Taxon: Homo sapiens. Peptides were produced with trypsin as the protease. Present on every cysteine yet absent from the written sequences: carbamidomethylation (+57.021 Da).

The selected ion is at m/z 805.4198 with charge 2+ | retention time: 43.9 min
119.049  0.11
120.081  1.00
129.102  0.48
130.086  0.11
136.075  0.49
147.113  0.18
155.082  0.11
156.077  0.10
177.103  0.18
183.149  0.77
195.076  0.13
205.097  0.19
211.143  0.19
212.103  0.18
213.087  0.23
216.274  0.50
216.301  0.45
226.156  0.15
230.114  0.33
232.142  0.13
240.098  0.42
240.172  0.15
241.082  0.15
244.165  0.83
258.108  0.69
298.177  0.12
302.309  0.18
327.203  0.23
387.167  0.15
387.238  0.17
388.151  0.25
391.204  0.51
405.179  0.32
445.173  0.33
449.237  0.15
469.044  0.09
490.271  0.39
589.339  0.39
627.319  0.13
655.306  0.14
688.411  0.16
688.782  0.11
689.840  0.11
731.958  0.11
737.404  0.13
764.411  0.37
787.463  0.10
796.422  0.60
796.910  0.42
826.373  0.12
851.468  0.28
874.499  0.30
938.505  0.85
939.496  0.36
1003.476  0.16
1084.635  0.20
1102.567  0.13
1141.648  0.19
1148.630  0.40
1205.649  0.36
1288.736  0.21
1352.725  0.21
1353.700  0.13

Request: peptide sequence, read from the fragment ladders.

The neutral mass calculated from the precursor m/z 805.4198 and charge 2+ is 1608.825 Da.

y fragments, read from the C-terminus, starting with one water and one proton (19.018):
y1 147.113: +128.095 = K
y2 244.165: +97.052 = P
y3 391.204: +147.039 = M(+15.99)
y4 490.271: +99.067 = V
y5 589.339: +99.068 = V
y6 688.411: +99.072 = V
y7 851.468: +163.057 = Y
y8 938.505: +87.037 = S
y10 1148.630: +210.125 = a gap that may be L/I + P (this step gives no order)
y11 1205.649: +57.019 = G
y12 1352.725: +147.076 = F
MH+ - last y ion: 257.11 = a gap that may be A + W, or E + Q (this step gives no order)

Stepping through the b ions from the N-terminus, beginning from a proton (1.007):
b2 258.108: +257.101 = a gap that may be A + W, or C(+57.02) + P, or E + Q (this step gives no order)
b3 405.179: +147.071 = F

Putting the steps together: <257.101>FG<210.125>SYVVVM[+15.9949]PK. This is not a full sequence.

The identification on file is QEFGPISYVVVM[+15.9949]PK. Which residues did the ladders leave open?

257.101 = QE (calculated 257.101)
210.125 = PI (calculated 210.137)
Total: 1608.822 Da calculated, 1608.825 Da from the precursor.

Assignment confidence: secure
Fragment assignments:
imm(F) 120.08
y1-H2O 129.10
y1-NH3 130.09
imm(Y) 136.08
y1 147.11
internal-GP 155.08
internal-FG-CO 177.10
internal-PI-CO 183.15
internal-FG 205.10
internal-PI 211.14
y2-H2O 226.16
a2 230.11
b2-H2O 240.10
b2-NH3 241.08
y2 244.17
b2 258.11
internal-PIS 298.18
y3-CH4SO 327.20
b3-H2O 387.17
b3-NH3 388.15
y3 391.20
b3 405.18
b4-NH3 445.17
internal-SYVV 449.24
y4 490.27
y5 589.34
b6-NH3 655.31
y6 688.41
parent-H2O²⁺ 796.42
parent-NH3²⁺ 796.91
y7 851.47
y8-CH4SO 874.50
y8 938.51
b9-H2O 1003.48
y10-CH4SO 1084.64
b10-H2O 1102.57
y10 1148.63
y11 1205.65
y12-CH4SO 1288.74
y12 1352.73